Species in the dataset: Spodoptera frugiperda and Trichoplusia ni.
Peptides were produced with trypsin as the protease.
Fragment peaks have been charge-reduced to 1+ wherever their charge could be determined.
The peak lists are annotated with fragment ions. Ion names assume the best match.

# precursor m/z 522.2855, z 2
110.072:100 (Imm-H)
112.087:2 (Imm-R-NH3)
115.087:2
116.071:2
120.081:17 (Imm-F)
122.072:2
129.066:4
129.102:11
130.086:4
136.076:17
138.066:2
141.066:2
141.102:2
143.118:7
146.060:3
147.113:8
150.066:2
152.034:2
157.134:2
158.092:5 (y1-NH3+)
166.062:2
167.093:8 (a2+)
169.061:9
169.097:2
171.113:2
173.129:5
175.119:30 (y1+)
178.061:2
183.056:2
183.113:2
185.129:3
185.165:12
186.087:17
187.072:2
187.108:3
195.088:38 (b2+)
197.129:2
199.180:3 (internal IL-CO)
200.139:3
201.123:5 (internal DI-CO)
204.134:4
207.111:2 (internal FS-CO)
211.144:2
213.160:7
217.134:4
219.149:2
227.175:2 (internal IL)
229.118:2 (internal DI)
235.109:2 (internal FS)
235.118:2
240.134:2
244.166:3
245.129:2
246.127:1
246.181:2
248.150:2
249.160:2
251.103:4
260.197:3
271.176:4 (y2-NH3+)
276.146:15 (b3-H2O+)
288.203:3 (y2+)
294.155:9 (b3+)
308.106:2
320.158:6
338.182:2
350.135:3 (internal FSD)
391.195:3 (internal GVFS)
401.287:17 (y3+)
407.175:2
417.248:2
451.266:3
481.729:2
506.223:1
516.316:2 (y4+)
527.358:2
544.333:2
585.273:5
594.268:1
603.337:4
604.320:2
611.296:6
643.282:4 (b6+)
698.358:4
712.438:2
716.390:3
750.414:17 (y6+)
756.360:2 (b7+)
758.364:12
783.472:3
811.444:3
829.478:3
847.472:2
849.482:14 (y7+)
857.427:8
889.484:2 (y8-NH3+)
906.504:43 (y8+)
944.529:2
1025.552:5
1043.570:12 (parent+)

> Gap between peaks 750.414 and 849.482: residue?
The residue matching the gap of 99.068 is valine (V), residue mass 99.068.

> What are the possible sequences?
HGVFSDILR (99%)

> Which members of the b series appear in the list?
b2, b3, b6 and b7.

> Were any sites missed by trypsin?
None were missed.